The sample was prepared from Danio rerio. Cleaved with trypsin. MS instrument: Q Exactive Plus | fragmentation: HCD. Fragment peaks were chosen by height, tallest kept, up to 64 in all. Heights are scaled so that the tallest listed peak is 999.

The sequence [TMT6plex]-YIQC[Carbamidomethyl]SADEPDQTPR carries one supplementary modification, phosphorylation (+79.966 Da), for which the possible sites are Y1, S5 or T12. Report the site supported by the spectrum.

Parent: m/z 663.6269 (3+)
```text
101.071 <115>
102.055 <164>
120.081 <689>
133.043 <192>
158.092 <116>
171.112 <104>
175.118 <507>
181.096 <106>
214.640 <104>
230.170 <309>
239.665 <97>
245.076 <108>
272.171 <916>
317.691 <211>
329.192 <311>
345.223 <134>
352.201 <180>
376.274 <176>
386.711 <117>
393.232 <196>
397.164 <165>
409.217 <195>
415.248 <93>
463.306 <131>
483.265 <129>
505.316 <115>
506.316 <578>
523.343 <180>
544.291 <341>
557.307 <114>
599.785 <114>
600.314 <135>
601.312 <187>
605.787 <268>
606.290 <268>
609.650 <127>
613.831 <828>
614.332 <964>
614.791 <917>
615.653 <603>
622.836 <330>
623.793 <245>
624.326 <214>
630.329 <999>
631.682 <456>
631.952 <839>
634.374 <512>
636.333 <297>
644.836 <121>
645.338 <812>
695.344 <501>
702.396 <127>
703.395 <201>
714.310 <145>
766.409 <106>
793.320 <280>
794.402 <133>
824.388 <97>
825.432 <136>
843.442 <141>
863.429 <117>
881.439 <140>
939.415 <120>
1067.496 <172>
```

y6++ at 397.164, y6 at 793.320 and b7 at 1067.496: consistent with T12, not with S5. The ion evidence from b2 at 506.316, b3 at 634.374 and y6 at 793.320 matches a modified T12 and not a modification on Y1. With the modification at T12, the peptide reads [TMT6plex]-YIQC[Carbamidomethyl]SADEPDQT[Phospho]PR.

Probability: 0.99
Annotated peaks: 175.118: y1 | 272.171: y2 | 793.320: y6 | 397.164: y6++ | 393.232: b1 | 506.316: b2 | 634.374: b3 | 794.402: b4 | 881.439: b5 | 1067.496: b7 | 158.092: y1-NH3 | 483.265: y4-H3PO4 | 695.344: y6-H3PO4 | 824.388: y7-H3PO4 | 939.415: y8-H3PO4 | 863.429: b5-H2O | 766.409: a4 | 101.071: imm Q | 102.055: imm E | 133.043: imm C(cam) | 230.170: whole tag